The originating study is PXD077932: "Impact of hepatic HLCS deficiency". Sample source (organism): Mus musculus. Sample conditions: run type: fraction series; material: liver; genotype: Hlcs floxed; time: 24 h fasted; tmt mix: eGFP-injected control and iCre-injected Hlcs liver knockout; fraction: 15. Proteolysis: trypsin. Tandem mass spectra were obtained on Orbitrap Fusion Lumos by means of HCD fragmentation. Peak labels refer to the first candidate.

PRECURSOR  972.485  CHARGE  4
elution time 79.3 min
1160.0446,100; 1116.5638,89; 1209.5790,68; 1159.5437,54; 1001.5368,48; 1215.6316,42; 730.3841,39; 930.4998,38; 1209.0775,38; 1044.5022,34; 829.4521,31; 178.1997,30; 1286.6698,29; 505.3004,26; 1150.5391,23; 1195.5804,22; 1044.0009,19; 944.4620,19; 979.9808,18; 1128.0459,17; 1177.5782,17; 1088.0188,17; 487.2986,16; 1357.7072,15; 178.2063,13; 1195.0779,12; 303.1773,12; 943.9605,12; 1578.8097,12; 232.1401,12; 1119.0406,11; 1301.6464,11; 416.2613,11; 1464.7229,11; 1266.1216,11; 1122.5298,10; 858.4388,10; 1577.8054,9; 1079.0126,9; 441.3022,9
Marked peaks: y2 +GR at 232.1401, y3 +A at 303.1773, y4 +L at 416.2613, y5 +A at 487.2986, y7 +NE at 730.3841, y8 +V at 829.4521, y9 +T at 930.4998, y10 +A at 1001.5368, y11 +D at 1116.5638, y12 +V at 1215.6316, y13 +A at 1286.6698, y14 +A at 1357.7072, b2 +M(ox)K(tmt) at 505.3004, b11 at 1464.7229, b12 +L at 1577.8054, b15++ +HGD at 943.9605, b17++ +AE at 1044.0009, b20++ +SSG at 1159.5437, b21++ +V at 1209.0775, b2-CH4SO at 441.3022, b18-NH3++ at 1079.0126, b19-NH3++ at 1122.5298, b20-H2O++ at 1150.5391, b15++ 13C at 944.4620, b17++ 13C at 1044.5022, b20++ 13C at 1160.0446, b21++ 13C at 1209.5790, b12 13C at 1578.8097
Top candidate: M(ox)K(tmt)PEFESAAEVLHGDAESSGVLAAVDATVNEALAGR
Probability correct: 0.99
Calculated mass: 3885.9258 Da
Bonds covered: 19 of 35
Protein: Protein disulfide-isomerase A5 (Pdia5, Q921X9)
Location: 309-344
Observed mass: 3885.911 Da